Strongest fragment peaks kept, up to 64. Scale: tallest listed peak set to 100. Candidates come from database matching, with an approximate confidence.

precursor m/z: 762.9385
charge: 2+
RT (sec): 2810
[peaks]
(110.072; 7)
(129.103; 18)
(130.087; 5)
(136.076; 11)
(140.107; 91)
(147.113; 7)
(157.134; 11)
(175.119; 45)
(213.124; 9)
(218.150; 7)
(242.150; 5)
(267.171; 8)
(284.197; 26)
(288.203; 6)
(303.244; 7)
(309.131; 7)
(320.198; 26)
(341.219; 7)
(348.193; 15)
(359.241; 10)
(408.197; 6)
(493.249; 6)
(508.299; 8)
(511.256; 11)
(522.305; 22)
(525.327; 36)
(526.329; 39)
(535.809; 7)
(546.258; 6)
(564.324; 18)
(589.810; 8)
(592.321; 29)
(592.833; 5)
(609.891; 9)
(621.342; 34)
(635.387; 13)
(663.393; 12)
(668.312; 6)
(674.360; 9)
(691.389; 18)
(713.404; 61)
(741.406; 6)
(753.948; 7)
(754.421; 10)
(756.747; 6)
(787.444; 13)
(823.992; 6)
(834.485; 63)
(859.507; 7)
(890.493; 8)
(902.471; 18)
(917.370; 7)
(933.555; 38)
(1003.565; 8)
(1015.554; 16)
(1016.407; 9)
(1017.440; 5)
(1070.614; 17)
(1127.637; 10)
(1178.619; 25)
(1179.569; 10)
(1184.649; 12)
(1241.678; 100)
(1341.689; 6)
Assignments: 110.072 immonium H | 136.076 immonium Y | 175.119 y1 | 242.150 internal K[Propionyl]G | 267.171 b2-17 | 284.197 b2 | 288.203 y2 | 309.131 internal GGGH | 341.219 b3 | 348.193 internal IYA | 359.241 y3 | 522.305 y4 | 535.809 y9^2 | 564.324 y10^2 | 592.321 b6 | 592.833 y11^2 | 621.342 y12^2 | 635.387 y5 | 663.393 a7 | 674.360 b7-17 | 691.389 b7 | 713.404 y13^2 | 754.421 precursor-17^2 | 834.485 y7 | 890.493 b9 | 933.555 y8 | 1003.565 b10 | 1070.614 y9 | 1127.637 y10 | 1184.649 y11 | 1241.678 y12
Best match: VK[Propionyl]GGGHVAQIYAIR (fairly high)
PTMs: propionylation on K2
Explained intensity: 58%
Bond coverage: 12 of 13
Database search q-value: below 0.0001
From protein: Small ribosomal subunit protein uS9 (RPS16, P62249)
Organism: Homo sapiens
Precursor neutral mass: 1523.862 Da

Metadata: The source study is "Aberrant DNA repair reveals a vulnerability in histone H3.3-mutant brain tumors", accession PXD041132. Sample: Homo sapiens. The sample: strain: U2OS; material: cells (histone gel bands from total extract). Proteolytic enzyme: trypsin. Spectra from Q Exactive HF, fragmentation method HCD.